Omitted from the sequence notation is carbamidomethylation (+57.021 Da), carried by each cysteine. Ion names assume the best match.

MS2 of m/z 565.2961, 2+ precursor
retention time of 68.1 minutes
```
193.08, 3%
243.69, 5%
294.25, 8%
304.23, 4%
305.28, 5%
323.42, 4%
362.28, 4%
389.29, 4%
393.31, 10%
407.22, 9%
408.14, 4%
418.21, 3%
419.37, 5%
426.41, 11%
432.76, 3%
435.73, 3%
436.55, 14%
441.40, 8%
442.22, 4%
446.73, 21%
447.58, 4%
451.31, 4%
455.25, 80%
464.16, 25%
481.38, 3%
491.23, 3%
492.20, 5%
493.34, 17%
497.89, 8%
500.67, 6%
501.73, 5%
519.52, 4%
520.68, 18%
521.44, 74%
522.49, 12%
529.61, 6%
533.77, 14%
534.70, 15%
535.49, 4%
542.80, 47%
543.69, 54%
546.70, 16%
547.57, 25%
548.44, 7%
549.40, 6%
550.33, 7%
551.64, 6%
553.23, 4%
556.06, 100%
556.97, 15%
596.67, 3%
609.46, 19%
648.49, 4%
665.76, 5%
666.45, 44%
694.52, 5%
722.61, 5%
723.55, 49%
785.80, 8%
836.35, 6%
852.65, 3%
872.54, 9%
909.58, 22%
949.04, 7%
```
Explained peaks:
294.25 → y2 +LR(+6.02)
441.40 → y3 +F
609.46 → y5 +PA
305.28 → y5^2
666.45 → y6 +G
723.55 → y7 +G
362.28 → y7^2
909.58 → y8 +W
455.25 → y8^2
407.22 → b3 +GYW
464.16 → b4 +G
521.44 → b5 +G
836.35 → b8 +PAF
648.49 → y6-18
389.29 → b3-18
193.08 → a2
556.06 → precursor-18^2
522.49 → b5 iso1
Top candidate: GYWGGPAFLR(+6.02)
Conf.: firm
PTMs: a heavy SILAC label on R10
Elemental formula: C49[13C]6H74N14O12
Calculated mass: 1128.5812 Da
Mass error: -3.1 ppm
Bonds covered: 6 of 9
Precursor neutral mass: 1128.578 Da

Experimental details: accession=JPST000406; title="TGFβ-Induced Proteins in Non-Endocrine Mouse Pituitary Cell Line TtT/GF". Organism(s): Mus musculus. Sample conditions: strain: TtT/GF; material: cultured cells; silac mix: vehicle (light) and TGFβ (heavy); fraction: fraction 22. Digest: trypsin. Acquired on LTQ Orbitrap. Low-resolution MS/MS; allow 0.5 m/z on fragment masses.